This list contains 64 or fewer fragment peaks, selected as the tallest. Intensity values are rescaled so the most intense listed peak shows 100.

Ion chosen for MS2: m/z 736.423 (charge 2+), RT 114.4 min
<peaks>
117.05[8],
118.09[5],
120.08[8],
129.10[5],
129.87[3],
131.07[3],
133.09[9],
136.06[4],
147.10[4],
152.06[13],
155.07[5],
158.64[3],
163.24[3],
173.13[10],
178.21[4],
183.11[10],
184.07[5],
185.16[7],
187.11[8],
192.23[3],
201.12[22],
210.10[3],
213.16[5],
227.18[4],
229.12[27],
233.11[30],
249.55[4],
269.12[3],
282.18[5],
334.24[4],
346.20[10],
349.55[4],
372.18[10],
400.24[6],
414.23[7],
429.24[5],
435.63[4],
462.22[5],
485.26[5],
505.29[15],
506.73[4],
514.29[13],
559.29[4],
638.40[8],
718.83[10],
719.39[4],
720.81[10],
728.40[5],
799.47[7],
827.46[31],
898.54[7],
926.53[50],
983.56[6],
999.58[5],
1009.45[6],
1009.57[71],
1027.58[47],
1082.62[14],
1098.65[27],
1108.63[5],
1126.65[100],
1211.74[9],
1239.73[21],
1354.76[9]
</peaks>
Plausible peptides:
- (ac)-TDLLRSVVTVIDV [99%]
Calculated mass: 1470.8294 Da; Bonds covered: 9 of 12; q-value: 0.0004; Protein's organism: Homo sapiens; Measured neutral mass: 1470.831 Da
What each peak is: y(1) 118.09, int. VT-CO 173.13, int. VT-H2O 183.11, int. VI-CO 185.16, int. SV 187.11, int. VT 201.12, int. VI 213.16, int. LL 227.18, int. DL 229.12, y(2) 233.11, y(3) 346.20, b(3) 372.18, b(7) 2+ 414.23, int. TVID 429.24, b(4) 485.26, b(9)-H2O 2+ 505.29, b(9) 2+ 514.29, b(6) 728.40, a(7) 799.47, b(7) 827.46, a(8) 898.54, b(8) 926.53, a(9) 999.58, b(9)-H2O 1009.57, b(9) 1027.58, a(10) 1098.65, b(10)-H2O 1108.63, b(10) 1126.65, a(11) 1211.74, b(11) 1239.73, b(12) 1354.76

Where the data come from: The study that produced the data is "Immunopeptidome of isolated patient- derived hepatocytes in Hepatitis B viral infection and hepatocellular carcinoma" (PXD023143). The specimen is from Homo sapiens. The sample: extract: HLA-I bound peptides (immunoprecipitation). There was no protease digestion in this experiment. Note that the data were acquired on Orbitrap Fusion Lumos with HCD fragmentation.